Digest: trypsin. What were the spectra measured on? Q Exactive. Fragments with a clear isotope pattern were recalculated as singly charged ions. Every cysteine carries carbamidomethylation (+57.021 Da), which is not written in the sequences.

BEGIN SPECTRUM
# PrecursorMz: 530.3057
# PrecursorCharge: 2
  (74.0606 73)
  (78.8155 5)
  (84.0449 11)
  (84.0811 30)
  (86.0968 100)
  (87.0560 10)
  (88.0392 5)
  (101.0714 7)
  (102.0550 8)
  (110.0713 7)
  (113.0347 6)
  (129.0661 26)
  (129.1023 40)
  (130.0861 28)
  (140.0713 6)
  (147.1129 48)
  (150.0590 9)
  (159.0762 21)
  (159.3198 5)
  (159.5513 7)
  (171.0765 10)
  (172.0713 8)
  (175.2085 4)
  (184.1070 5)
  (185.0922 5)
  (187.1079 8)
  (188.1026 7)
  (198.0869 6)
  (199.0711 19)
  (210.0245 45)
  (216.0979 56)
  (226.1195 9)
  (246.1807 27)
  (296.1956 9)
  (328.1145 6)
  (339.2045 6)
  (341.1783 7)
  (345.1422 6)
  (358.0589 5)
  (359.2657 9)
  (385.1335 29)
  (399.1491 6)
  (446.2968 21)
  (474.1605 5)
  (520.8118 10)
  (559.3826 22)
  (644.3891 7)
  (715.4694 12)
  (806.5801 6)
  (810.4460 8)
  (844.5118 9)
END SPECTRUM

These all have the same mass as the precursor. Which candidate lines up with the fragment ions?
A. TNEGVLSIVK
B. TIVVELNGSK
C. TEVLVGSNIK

A

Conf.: high, 99%
Assigned peaks:
mz,ion
86.0968,L/I immonium
74.0606,a1
216.0979,b2
147.1129,y1
129.1023,y1-H2O
84.0811,K-NH3 immonium
385.1335,b4-NH3
130.0861,y1-NH3
246.1807,y2
559.3826,y5
446.2968,y4
199.0711,b2-NH3
715.4694,y7
84.0449,E-H2O immonium
87.0560,N immonium
359.2657,y3
844.5118,y8
102.0550,E immonium
188.1026,a2
328.1145,b3-NH3
198.0869,b2-H2O
345.1422,b3